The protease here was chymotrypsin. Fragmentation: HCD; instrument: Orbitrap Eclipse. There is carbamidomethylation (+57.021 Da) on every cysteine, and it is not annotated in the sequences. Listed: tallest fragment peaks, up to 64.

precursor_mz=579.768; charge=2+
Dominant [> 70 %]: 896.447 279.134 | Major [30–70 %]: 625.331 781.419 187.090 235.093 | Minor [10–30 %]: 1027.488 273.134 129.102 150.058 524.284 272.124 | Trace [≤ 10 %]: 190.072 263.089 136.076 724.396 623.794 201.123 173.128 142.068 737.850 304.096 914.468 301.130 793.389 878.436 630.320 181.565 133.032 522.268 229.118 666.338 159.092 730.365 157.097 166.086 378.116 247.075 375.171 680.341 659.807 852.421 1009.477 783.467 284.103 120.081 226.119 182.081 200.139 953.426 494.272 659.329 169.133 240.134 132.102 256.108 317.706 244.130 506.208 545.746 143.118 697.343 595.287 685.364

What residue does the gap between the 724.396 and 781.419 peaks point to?
The interval measures 57.023 and matches glycine (G), residue mass 57.021.

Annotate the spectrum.
166.086 (y1 +F) | 524.284 (y4 +TRT) | 625.331 (y5 +T) | 724.396 (y6 +V) | 781.419 (y7 +G) | 896.447 (y8 +D) | 1027.488 (y9 +M) | 263.089 (b2 +MM) | 378.116 (b3 +D) | 878.436 (y8-H2O) | 1009.477 (y9-H2O) | 235.093 (a2) | 129.102 (internal GV-CO) | 157.097 (internal GV) | 173.128 (internal VT-CO) | 201.123 (internal VT) | 247.075 (internal MD) | 272.124 (internal DGV) | 304.096 (internal MDG) | 120.081 (imm(F))

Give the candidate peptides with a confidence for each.
MMDGVTTRTF - confident, 99%

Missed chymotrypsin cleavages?
The peptide contains none.

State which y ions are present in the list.
y1, y4, y5, y6, y7, y8 and y9.

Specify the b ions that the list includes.
b2 and b3.